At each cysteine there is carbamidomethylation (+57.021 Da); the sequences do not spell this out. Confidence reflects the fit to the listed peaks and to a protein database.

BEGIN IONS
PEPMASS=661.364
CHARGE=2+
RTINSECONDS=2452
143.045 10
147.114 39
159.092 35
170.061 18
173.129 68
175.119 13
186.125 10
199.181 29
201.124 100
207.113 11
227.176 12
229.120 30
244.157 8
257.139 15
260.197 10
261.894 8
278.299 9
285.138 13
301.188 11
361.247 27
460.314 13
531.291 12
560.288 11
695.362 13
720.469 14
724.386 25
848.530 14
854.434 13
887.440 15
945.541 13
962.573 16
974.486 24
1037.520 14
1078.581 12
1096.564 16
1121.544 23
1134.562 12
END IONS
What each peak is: 147.11 y1 +K; 260.20 y2 +I; 361.25 y3 +T; 460.31 y4 +V; 720.47 y6 +FL; 848.53 y7 +Q; 962.57 y8 +N; 229.12 b2 +DL; 945.54 y8-NH3; 201.12 a2
Top candidate: DLMNQFLVTIK
Posterior probability: 99%
Theoretical neutral mass: 1320.7112 Da | Matched intensity: 38% | Cleavages seen: 8 of 10 | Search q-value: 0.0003 | Observed mass: 1320.713 Da

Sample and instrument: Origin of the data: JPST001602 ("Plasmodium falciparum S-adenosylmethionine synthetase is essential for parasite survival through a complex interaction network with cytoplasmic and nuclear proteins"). Conditions of this sample: organism: Plasmodium falciparum; strain: NF54; extract: streptavidin pull-down of biotinylated proteins; method: nanoLC-MS/MS Orbitrap Exploris 480 DDA positive mode. The proteins underwent trypsin digestion. Spectra were acquired by HCD fragmentation.